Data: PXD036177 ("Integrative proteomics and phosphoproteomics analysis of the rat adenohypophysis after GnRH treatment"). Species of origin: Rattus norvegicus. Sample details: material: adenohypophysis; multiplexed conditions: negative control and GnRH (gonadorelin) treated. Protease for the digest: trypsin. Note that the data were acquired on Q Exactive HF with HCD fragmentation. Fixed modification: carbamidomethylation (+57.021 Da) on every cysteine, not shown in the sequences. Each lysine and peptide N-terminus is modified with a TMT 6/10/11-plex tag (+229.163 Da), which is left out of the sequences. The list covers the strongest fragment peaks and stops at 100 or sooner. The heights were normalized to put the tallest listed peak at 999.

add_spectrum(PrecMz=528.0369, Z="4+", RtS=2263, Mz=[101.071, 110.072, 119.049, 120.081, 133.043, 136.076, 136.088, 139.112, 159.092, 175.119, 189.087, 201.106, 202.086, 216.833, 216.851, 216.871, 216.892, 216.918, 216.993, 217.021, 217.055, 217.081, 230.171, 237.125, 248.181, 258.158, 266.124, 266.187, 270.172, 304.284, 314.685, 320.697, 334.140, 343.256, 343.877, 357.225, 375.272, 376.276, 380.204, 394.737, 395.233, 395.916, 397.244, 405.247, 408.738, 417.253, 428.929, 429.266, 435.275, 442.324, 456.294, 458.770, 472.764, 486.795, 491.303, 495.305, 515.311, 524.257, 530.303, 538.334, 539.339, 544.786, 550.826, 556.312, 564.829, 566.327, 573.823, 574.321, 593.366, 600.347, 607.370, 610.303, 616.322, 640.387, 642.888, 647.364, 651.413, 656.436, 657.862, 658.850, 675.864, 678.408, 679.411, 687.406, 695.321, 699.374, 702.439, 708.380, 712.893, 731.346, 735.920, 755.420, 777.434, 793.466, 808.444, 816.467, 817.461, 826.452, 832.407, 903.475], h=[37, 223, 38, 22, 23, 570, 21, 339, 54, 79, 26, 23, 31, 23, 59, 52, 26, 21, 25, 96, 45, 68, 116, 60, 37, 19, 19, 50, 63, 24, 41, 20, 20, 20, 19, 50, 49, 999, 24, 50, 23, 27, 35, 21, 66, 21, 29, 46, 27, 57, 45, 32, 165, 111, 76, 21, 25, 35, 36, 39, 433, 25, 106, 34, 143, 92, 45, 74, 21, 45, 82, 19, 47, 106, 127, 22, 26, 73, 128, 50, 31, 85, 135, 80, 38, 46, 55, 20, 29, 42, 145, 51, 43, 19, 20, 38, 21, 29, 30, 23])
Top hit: IALEHPMLTDMHDK
Confidence in the match: very high
Mods: only the fixed ones | Calculated monoisotopic mass: 2108.1164 Da | Precursor error: +1.0 ppm | Explained intensity: 23% | Bonds covered: 8 of 13 | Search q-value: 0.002 | Source protein: Muskelin (Mkln1, Q99PV3) | Protein positions: 202-215 | Observed mass: 2108.118 Da | Order not shown by the fragments: A2-H5, L8-D10
Assignments:
ion	m/z
imm H	110.07
whole tag	230.17
y3++	314.69
b1+	343.26
y1+	376.28
y4++	380.20
b5++	397.24
y2+	491.30
y7++	544.79
y8++	610.30
b10++	675.86
b5+	793.47